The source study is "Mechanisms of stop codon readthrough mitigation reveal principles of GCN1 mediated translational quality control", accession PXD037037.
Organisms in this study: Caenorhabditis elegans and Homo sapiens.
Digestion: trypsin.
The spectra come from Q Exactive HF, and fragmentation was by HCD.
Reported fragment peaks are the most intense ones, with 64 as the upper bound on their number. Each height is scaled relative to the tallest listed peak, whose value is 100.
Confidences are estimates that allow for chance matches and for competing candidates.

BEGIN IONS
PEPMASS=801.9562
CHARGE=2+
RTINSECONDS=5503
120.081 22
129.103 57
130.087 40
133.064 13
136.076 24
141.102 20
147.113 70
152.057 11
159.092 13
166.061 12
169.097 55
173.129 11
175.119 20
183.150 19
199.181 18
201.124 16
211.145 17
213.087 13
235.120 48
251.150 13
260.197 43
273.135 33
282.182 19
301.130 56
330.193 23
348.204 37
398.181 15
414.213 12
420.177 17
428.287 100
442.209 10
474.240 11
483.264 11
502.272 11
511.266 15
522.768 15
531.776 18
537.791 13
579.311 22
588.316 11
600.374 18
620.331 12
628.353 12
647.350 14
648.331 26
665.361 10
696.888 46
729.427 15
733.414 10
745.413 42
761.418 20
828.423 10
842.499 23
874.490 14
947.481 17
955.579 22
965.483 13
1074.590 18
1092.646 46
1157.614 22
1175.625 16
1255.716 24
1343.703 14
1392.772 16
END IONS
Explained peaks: 147.113 y1+ +K, 260.197 y2+ +I, 428.287 y4+ +PA, 600.374 y6+ +AT, 729.427 y7+ +E, 842.499 y8+ +L, 955.579 y9+ +L, 1092.646 y10+ +H, 1255.716 y11+ +Y, 628.353 y11++, 1392.772 y12+ +H, 696.888 y12++, 745.413 y13++ +P, 211.145 b2+ +IP, 348.204 b3+ +H, 511.266 b4+ +Y, 648.331 b5+ +H, 761.418 b6+ +L, 874.490 b7+ +L, 502.272 b8++ +E, 1074.590 b9+ +A, 537.791 b9++, 1175.625 b10+ +T, 588.316 b10++, 1343.703 b12+ +PA, 129.103 y1-H2O+, 130.087 y1-NH3+, 330.193 b3-H2O+, 1157.614 b10-H2O+, 579.311 b10-H2O++, 183.150 a2+, 620.331 a5+, 733.414 a6+, 141.102 internal PA-CO, 169.097 internal PA, 235.120 internal PH, 251.150 internal HL, 273.135 internal HY-CO, 282.182 internal PAI, 301.130 internal HY, 398.181 internal PHY, 414.213 internal YHL, 136.076 immonium Y
Proposed peptide: IPHYHLLEATPAIK [0.99]
Modified residues: none
Chemical formula: C76H119N19O19
Calculated mass: 1601.8930 Da
Precursor error: +3.0 ppm
Intensity explained: 80%
Protein match: Delta(12) fatty acid desaturase fat-2 (fat-2, G5EGA5)
Residues: 305-318
Organism: Caenorhabditis elegans
Stretches of unproven order: P11-A12